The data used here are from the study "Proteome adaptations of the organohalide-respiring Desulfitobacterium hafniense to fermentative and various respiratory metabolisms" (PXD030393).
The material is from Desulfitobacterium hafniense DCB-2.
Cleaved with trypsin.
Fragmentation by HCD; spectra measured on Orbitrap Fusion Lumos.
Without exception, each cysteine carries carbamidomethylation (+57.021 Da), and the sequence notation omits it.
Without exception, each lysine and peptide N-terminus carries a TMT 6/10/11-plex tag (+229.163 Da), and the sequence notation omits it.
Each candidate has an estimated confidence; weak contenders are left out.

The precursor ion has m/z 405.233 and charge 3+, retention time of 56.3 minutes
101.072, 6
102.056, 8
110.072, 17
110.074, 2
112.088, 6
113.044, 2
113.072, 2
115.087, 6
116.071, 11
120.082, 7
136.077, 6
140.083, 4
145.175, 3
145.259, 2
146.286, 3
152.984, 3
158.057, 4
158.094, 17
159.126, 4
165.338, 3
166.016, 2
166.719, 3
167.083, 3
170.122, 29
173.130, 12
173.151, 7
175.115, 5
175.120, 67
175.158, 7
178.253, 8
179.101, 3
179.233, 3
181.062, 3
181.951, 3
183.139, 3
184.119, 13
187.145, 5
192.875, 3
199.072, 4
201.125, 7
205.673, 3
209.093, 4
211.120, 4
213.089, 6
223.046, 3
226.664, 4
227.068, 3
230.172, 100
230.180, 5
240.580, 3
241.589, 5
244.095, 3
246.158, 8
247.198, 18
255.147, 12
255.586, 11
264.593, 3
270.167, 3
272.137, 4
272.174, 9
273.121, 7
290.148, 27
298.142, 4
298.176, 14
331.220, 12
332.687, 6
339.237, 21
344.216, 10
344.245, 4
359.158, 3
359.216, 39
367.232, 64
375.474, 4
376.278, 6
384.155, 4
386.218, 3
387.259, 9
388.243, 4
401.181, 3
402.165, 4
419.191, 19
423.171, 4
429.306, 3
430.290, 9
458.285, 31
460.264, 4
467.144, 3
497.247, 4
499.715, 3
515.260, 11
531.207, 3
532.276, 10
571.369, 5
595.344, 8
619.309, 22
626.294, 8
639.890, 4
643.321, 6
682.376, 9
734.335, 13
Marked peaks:
y1 +R	175.120
y2 +P	272.174
y3 +N	386.218
y4 +E	515.260
y5 +Q	643.321
b1 +E	359.216
b2 +V	458.285
b3 +I	571.369
y1-NH3	158.094
y2-NH3	255.147
y4-H2O	497.247
y5-NH3	626.294
a1	331.220
a2	430.290
Imm-Q	101.072
Imm-E	102.056
Imm-R-NH3	112.088
intact tag	230.172
Putative IDs: {"EVIQENPR": "99%"}
Modified residues: only the fixed ones
Chemical formula: C49[13C]4H89N14[15N]O17
Explained intensity: 38%
Bonds covered: 7 of 7
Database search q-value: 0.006
Source protein: Adenylosuccinate lyase (Dhaf_4928, B8G0I6)
Organism: Desulfitobacterium hafniense
Measured neutral mass: 1212.677 Da